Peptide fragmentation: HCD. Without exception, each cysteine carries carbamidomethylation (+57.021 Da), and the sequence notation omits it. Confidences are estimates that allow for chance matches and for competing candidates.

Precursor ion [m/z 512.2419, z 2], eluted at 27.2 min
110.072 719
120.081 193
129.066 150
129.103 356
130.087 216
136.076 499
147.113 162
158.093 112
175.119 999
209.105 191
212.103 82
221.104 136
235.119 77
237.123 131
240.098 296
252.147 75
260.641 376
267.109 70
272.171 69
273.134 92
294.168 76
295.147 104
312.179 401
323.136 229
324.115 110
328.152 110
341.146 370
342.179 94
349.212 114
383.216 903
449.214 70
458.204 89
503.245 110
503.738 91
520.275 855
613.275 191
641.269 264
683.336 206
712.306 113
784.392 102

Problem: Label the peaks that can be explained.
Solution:
110.072	imm(H)
136.076	imm(Y)
158.093	y1-17
175.119	y1
209.105	internal HA
212.103	a2
240.098	b2
260.641	y4^2
294.168	y2-18
312.179	y2
323.136	b3-18
341.146	b3
383.216	y3
520.275	y4
613.275	a5
641.269	b5
683.336	y5
712.306	b6
784.392	y6

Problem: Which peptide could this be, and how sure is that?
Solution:
  [Gln->pyro-Glu]-QQTYHAHR (99%)

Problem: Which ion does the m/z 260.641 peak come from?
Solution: The peak at m/z 260.641 is y4^2: the last 4 residues (HAHR), charge 2+.

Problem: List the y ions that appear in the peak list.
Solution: y1, y2, y3, y4, y5 and y6.